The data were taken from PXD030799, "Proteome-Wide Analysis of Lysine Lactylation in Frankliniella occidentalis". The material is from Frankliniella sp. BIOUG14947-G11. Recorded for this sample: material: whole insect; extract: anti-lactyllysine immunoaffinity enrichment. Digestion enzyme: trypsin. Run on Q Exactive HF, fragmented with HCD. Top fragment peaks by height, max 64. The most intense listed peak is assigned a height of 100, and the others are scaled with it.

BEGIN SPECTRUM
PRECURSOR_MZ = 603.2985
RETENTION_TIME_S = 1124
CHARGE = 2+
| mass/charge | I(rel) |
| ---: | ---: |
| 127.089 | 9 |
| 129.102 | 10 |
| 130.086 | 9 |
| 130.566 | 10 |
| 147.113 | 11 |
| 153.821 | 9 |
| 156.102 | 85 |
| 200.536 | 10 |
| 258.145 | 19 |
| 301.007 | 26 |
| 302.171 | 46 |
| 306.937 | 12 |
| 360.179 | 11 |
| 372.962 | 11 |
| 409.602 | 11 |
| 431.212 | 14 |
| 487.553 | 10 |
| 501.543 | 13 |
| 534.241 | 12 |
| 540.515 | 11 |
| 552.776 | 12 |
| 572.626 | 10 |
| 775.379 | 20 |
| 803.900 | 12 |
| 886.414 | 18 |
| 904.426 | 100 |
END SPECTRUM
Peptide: TK(+72.02)EQLEEEK
Confidence in the match: probable, 90%
Molecular formula: C50H84N12O22
Calculated monoisotopic mass: 1204.5823 Da
Explained intensity: 52%
Backbone bonds with an ion: 5 of 8
Neutral mass: 1204.582 Da
Order not fixed by the main ion series: Q4-L5
Ions assigned:
| m/z | ion |
|---|---|
| 129.102 | y1-H2O |
| 130.086 | y1-NH3 |
| 147.113 | y1 |
| 258.145 | y2-H2O |
| 302.171 | b2 |
| 431.212 | b3 |
| 534.241 | y4 |
| 552.776 | y8^2 |
| 775.379 | y6 |
| 886.414 | y7-H2O |
| 904.426 | y7 |